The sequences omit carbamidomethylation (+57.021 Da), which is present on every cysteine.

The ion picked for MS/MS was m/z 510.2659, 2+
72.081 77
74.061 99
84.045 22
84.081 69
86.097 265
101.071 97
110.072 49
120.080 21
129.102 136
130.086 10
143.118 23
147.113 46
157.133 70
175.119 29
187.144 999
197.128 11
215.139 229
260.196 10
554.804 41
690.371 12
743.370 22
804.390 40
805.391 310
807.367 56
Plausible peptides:
#1 TLDEAETIK, 0.98
Elemental formula: C43H74N10O18; Theoretical neutral mass: 1018.5183 Da; Error: -1.0 ppm; Share of listed intensity explained: 81%; Bond coverage: 4 of 8; Order taken from the database: T1-L2, E4-T7
Explained peaks: a2 = 187.144 | y7 = 805.391 | immonium L/I = 86.097 | b2 = 215.139 | y1-H2O = 129.102 | a1 = 74.061 | immonium K-NH3 = 84.081 | y1 = 147.113 | immonium E-H2O = 84.045 | y6 = 690.371 | b2-H2O = 197.128 | y1-NH3 = 130.086 | y2 = 260.196

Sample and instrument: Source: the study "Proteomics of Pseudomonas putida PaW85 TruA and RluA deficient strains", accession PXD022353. Taxonomy: Pseudomonas putida KT2440. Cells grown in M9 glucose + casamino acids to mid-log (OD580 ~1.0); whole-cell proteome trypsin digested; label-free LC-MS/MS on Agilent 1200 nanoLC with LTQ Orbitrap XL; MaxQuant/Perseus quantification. Sample details: strain: PaW85 (KT2440 isogenic); material: whole cells; genotype: truA deletion; medium: M9 glucose + casamino acids; time: mid-log phase. Proteolytic enzyme: trypsin. Mass spectrometer used: LTQ Orbitrap XL.